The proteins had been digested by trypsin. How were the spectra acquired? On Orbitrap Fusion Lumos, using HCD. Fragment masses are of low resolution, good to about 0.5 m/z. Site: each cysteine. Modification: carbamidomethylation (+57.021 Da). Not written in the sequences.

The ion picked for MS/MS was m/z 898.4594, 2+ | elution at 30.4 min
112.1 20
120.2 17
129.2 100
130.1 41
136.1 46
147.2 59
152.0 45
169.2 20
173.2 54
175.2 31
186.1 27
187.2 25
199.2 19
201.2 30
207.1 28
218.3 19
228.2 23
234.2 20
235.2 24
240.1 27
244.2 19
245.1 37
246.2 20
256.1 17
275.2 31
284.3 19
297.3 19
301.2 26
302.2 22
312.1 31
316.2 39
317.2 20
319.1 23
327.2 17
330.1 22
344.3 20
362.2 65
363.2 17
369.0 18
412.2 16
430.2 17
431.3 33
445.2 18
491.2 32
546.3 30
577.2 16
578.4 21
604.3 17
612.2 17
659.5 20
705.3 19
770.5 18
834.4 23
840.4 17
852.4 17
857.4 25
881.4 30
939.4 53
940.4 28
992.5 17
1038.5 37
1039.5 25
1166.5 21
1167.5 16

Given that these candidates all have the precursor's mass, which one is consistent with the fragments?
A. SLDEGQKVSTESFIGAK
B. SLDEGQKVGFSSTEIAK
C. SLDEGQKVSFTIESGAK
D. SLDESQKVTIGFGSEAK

Answer C: SLDEGQKVSFTIESGAK.

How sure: 0.99
Labelled peaks: 120.2 is F immonium, 129.2 is y1-H2O, 147.2 is y1, 173.2 is a2, 201.2 is b2, 218.3 is y2, 275.2 is y3, 316.2 is b3, 362.2 is y4, 363.2 is y4+i, 445.2 is b4, 491.2 is y5, 546.3 is b10^2, 604.3 is y6, 612.2 is b6-H2O, 705.3 is y7, 834.4 is y8-H2O, 840.4 is b8-NH3, 852.4 is y8, 857.4 is b8, 939.4 is y9, 940.4 is y9+i, 1038.5 is y10, 1039.5 is y10+i, 1166.5 is y11, 1167.5 is y11+i